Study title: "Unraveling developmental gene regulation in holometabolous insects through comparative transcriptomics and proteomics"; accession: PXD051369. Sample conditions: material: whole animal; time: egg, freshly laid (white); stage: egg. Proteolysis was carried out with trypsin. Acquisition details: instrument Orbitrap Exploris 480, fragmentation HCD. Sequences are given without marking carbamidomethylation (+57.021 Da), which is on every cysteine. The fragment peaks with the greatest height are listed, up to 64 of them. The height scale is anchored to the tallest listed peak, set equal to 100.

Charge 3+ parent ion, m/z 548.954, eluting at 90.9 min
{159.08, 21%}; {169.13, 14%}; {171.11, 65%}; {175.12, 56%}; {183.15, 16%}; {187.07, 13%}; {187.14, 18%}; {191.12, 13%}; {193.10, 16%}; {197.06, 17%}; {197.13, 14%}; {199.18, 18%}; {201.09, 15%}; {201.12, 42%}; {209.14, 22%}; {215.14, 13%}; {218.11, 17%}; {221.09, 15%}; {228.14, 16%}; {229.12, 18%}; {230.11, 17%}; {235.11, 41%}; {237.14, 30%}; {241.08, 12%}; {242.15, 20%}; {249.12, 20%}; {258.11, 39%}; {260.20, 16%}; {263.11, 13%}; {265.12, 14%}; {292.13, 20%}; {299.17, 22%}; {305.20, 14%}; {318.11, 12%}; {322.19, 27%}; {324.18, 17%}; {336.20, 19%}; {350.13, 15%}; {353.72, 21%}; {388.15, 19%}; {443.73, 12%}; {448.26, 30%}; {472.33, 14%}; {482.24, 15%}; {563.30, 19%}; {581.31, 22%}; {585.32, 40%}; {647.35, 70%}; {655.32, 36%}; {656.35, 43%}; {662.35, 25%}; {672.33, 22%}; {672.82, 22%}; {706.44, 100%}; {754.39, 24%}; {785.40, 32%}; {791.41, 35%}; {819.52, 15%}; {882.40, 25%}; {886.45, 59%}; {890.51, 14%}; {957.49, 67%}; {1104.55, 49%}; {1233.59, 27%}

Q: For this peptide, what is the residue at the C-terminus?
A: K, lysine.

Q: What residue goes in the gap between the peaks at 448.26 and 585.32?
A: The separation is 137.06, consistent with histidine (H) at residue mass 137.06.

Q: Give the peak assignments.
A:
y2	260.20
y4	448.26
y5	585.32
y6	656.35
y7	785.40
y8	886.45
y8 2+	443.73
y9	957.49
y10	1104.55
y11	1233.59
b2	171.11
y12-H2O 2+	672.33
y12-NH3 2+	672.82
internal GLQ	299.17

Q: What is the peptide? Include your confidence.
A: {"IGLQEFATEAHGMIK": "99%"}

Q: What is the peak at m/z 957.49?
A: m/z 957.49 represents y9, namely the last 9 residues (ATEAHGMIK), charge 1+.

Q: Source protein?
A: Succinate--CoA ligase [ADP-forming] subunit beta, mitochondrial (A0A8R2M1B7), residues 214 to 228 (shared; other genes: 2).